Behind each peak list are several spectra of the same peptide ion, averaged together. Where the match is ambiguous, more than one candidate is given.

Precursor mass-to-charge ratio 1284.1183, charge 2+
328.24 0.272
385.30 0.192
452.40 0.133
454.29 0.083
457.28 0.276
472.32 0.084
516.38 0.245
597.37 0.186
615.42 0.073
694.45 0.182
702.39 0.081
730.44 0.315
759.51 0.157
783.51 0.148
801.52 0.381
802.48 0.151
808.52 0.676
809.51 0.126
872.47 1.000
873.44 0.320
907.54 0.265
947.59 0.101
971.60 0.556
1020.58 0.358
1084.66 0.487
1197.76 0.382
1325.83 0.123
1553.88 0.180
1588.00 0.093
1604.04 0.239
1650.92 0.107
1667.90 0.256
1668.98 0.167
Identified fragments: y7 872.47 | y8 971.60 | y9 1084.66 | y10 1197.76 | y11 1325.83 | y13 1553.88 | y14 1667.90 | b3 328.24 | b4 457.28 | b6 615.42 | b7 730.44 | b8 801.52 | y14-NH3 1650.92 | b6-H2O 597.37 | b8-H2O 783.51 | a5 516.38 | a7 702.39 | b8 M+1 802.48 | y7 M+1 873.44 | y14 M+1 1668.98
Best match: DVLESADAVNNNQLLVNYM(ox)SDVK
Certainty: 99%
Chemical formula: C108H175N29O41S; Theoretical neutral mass: 2566.2221 Da; Backbone bonds with an ion: 12 of 22

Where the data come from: Source species: Zea mays. Peptide fragmentation: HCD. The fragment scans are low resolution (about ±0.5 m/z).